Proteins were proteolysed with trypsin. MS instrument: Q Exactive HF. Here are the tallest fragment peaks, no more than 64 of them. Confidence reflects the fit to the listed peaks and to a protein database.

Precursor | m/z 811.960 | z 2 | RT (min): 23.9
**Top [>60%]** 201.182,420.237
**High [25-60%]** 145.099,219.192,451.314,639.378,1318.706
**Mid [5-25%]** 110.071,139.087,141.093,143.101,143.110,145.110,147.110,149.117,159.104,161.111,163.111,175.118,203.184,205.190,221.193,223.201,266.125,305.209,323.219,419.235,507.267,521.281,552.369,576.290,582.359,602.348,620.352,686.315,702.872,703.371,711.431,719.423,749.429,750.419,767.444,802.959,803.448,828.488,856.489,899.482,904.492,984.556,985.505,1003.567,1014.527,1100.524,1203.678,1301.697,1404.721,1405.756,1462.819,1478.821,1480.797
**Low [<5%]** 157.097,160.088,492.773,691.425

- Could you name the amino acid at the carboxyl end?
  It is lysine (K).

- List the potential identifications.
  (itraq8)-N(deam)SIVHQGMK(itraq8)
ID confidence: confident, 99%
Also possible: n/a

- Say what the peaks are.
  imm. H: 110.071
b1+: 420.237
y1+: 451.314
b6++: 492.773
b2+: 507.267
b7++: 521.281
y2+: 582.359
y8++: 602.348
b3+: 620.352
y3+: 639.378
a4+: 691.425
b4+: 719.423
y4-H2O+: 749.429
y4-NH3+: 750.419
y4+: 767.444
prec-H2O++: 802.959
prec-NH3++: 803.448
a5+: 828.488
b5+: 856.489
y5+: 904.492
b6+: 984.556
y6+: 1003.567
y8+: 1203.678